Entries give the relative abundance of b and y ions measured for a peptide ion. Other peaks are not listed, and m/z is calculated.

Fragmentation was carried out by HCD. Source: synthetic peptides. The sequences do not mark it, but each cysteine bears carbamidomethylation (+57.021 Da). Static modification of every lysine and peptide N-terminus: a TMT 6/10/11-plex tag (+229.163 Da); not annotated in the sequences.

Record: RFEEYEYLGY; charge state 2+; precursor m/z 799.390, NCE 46
182.081	81.01 (y1+)
239.103	23.00 (y2+)
386.271	34.01 (b1+)
477.748	30.00 (b5++)
533.340	8.00 (b2+)
542.269	32.01 (b6++)
623.801	5.00 (b7++)
662.382	50.98 (b3+)
791.425	100.00 (b4+)
954.488	40.99 (b5+)
1083.531	41.99 (b6+)

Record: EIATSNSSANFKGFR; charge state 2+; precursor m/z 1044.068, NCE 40
175.119	22.00 (y1+)
359.213	100.00 (b1+)
379.209	6.00 (y3+)
472.297	40.99 (b2+)
543.334	25.00 (b3+)
644.382	13.00 (b4+)
731.414	6.00 (b5+)
736.467	4.00 (y4+)
808.423	2.00 (y13++)
845.457	6.00 (b6+)
854.967	2.00 (b12++)
883.535	5.00 (y5+)
932.489	5.00 (b7+)
957.012	3.00 (b14++)
997.578	4.00 (y6+)
1019.521	5.00 (b8+)
1068.615	6.00 (y7+)
1090.558	3.00 (b9+)
1155.647	6.00 (y8+)
1204.601	5.00 (b10+)
1242.679	6.00 (y9+)
1351.669	2.00 (b11+)
1356.722	6.00 (y10+)
1443.754	8.00 (y11+)
1544.802	6.00 (y12+)
1615.839	9.00 (y13+)
1728.923	6.00 (y14+)

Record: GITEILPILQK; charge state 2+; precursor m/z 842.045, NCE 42
287.192	64.01 (b1+)
376.276	49.00 (y1+)
400.276	37.01 (b2+)
501.323	23.00 (b3+)
504.334	28.00 (y2+)
617.418	25.00 (y3+)
630.366	100.00 (b4+)
730.502	3.00 (y4+)
743.450	50.00 (b5+)
827.555	36.01 (y5+)
856.534	30.00 (b6+)
940.639	7.00 (y6+)
953.587	3.00 (b7+)
1053.723	2.00 (y7+)
1066.671	3.00 (b8+)

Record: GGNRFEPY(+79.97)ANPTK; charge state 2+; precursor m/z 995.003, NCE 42
287.192	6.00 (b1+)
344.213	8.00 (b2+)
376.276	79.98 (y1+)
445.738	6.00 (b6++)
458.256	14.00 (b3+)
477.323	13.00 (y2+)
574.376	100.00 (y3+)
614.357	37.99 (b4+)
615.779	2.00 (b8++)
688.419	18.99 (y4+)
708.319	9.00 (b10++)
759.456	9.00 (y5+)
761.426	9.00 (b5+)
890.468	58.98 (b6+)
1099.539	8.00 (y7+)
1301.588	3.00 (b9+)
1415.631	3.00 (b10+)

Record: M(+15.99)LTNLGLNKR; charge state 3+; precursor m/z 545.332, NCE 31
175.119	49.00 (y1+)
266.692	12.00 (y2++)
323.714	7.00 (y3++)
377.206	14.00 (b1+)
380.256	6.00 (y4++)
408.766	9.00 (y5++)
465.308	10.00 (y6++)
490.290	16.00 (b2+)
522.330	89.99 (y7++)
572.854	29.00 (y8++)
591.337	7.00 (b3+)
629.396	100.00 (y9++)
646.420	4.00 (y3+)
705.380	32.01 (b4+)
730.439	26.00 (b9++)
816.525	10.00 (y5+)
875.486	21.00 (b6+)
988.570	4.00 (b7+)

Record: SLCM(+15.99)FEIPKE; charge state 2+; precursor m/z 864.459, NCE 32
317.202	17.00 (b1+)
430.286	16.00 (b2+)
505.318	3.00 (y2+)
590.317	13.00 (b3+)
602.371	100.00 (y3+)
715.455	18.01 (y4+)
737.352	4.00 (b4+)
790.933	12.00 (b9++)
844.498	8.00 (y5+)
884.421	3.00 (b5+)
991.566	8.00 (y6+)
1013.463	14.00 (b6+)
1126.547	13.00 (b7+)
1138.602	1.00 (y7+)
1298.632	2.00 (y8+)

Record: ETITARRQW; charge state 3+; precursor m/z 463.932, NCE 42
205.097	10.00 (y1+)
358.701	1.00 (y5++)
359.213	87.99 (b1+)
409.225	1.00 (y6++)
451.269	5.00 (b6++)
460.260	100.00 (b2+)
489.257	8.00 (y3+)
516.291	10.00 (y8++)
529.319	10.00 (b7++)
573.345	21.00 (b3+)
593.349	2.00 (b8++)
674.392	7.00 (b4+)
745.429	3.00 (b5+)
901.530	1.00 (b6+)

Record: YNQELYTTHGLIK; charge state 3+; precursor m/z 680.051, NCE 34
376.276	43.19 (y1+)
393.234	4.54 (b1+)
398.766	61.38 (y5++)
449.290	11.36 (y6++)
489.360	40.92 (y2+)
499.813	9.09 (y7++)
507.276	4.54 (b2+)
581.345	4.54 (y8++)
602.444	22.73 (y3+)
635.335	6.82 (b3+)
637.887	4.54 (y9++)
659.465	100.00 (y4+)
690.343	9.09 (b9++)
718.854	25.00 (b10++)
764.378	27.27 (b4+)
775.396	9.09 (b11++)
796.524	20.46 (y5+)
831.938	4.54 (b12++)
877.462	27.27 (b5+)
897.572	6.82 (y6+)
998.620	4.54 (y7+)
1040.525	13.64 (b6+)
1141.573	9.09 (b7+)
1242.620	11.36 (b8+)

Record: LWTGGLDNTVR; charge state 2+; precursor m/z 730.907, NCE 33
175.119	45.00 (y1+)
274.187	6.00 (y2+)
343.254	81.98 (b1+)
375.235	3.00 (y3+)
489.278	100.00 (y4+)
529.334	30.00 (b2+)
604.305	4.00 (y5+)
630.381	18.01 (b3+)
687.403	9.00 (b4+)
717.389	2.00 (y6+)
744.424	15.00 (b5+)
774.410	5.00 (y7+)
831.432	24.00 (y8+)
857.508	12.00 (b6+)
932.480	33.01 (y9+)
972.535	54.00 (b7+)
1086.578	9.00 (b8+)
1118.559	56.98 (y10+)
1187.626	13.00 (b9+)
1286.694	11.00 (b10+)

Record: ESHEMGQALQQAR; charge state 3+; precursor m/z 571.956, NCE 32
175.119	7.00 (y1+)
246.156	4.00 (y2+)
292.156	41.99 (b3++)
308.182	1.00 (y5++)
356.677	100.00 (b4++)
359.213	4.00 (b1+)
374.215	10.00 (y3+)
422.197	22.00 (b5++)
446.245	8.00 (b2+)
450.708	26.00 (b6++)
502.273	24.00 (y4+)
514.737	40.99 (b7++)
550.256	31.01 (b8++)
583.304	28.00 (b3+)
606.798	4.00 (b9++)
615.357	29.00 (y5+)
670.827	2.00 (b10++)
678.328	1.00 (y12++)
686.394	38.99 (y6+)
712.346	15.00 (b4+)
734.856	1.00 (b11++)
814.453	11.00 (y7+)
843.387	3.00 (b5+)
871.474	41.99 (y8+)
900.408	6.00 (b6+)
1002.515	18.99 (y9+)
1028.467	1.00 (b7+)
1099.504	1.00 (b8+)
1131.557	3.00 (y10+)

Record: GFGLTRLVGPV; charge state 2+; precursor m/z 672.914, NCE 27
215.139	80.57 (y2+)
272.160	100.00 (y3+)
287.192	33.33 (b1+)
371.229	11.11 (y4+)
431.261	30.57 (b6++)
434.260	38.89 (b2+)
487.803	25.00 (b7++)
491.282	11.11 (b3+)
537.337	75.00 (b8++)
565.848	41.67 (b9++)
604.366	25.00 (b4+)
614.374	16.66 (b10++)
640.414	8.33 (y6+)
705.413	8.33 (b5+)
741.462	16.66 (y7+)
911.567	22.22 (y9+)
1058.636	19.45 (y10+)
1073.667	13.89 (b8+)
1130.688	13.89 (b9+)

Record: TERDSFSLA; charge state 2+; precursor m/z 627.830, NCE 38
203.139	27.00 (y2+)
290.171	2.00 (y3+)
331.218	8.00 (b1+)
366.198	81.98 (b4++)
409.714	21.00 (b5++)
460.260	15.00 (b2+)
483.248	17.00 (b6++)
526.764	100.00 (b7++)
583.306	54.98 (b8++)
616.362	2.00 (b3+)
731.389	3.00 (b4+)
795.400	11.00 (y7+)
818.421	2.00 (b5+)
924.442	5.00 (y8+)
965.489	6.00 (b6+)
1052.521	15.00 (b7+)

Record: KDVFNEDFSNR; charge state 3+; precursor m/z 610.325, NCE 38
175.119	24.00 (y1+)
289.162	3.00 (y2+)
294.218	8.00 (b1++)
351.731	100.00 (b2++)
376.194	4.00 (y3+)
401.265	17.00 (b3++)
474.800	11.00 (b4++)
523.262	45.00 (y4+)
531.821	15.00 (b5++)
587.428	3.00 (b1+)
596.342	9.00 (b6++)
638.289	9.00 (y5+)
653.856	52.98 (b7++)
702.455	4.00 (b2+)
727.390	6.00 (b8++)
767.332	4.00 (y6+)
770.906	2.00 (b9++)
801.523	1.00 (b3+)
827.927	6.00 (b10++)
881.375	7.00 (y7+)
1028.443	6.00 (y8+)
1127.512	8.00 (y9+)
1242.539	3.00 (y10+)

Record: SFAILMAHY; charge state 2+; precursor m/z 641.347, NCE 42
317.202	8.00 (b1+)
319.140	21.00 (y2+)
390.177	2.00 (y3+)
464.271	18.01 (b2+)
521.218	1.00 (y4+)
535.308	77.00 (b3+)
648.392	100.00 (b4+)
761.476	75.98 (b5+)
892.516	18.01 (b6+)
963.553	5.00 (b7+)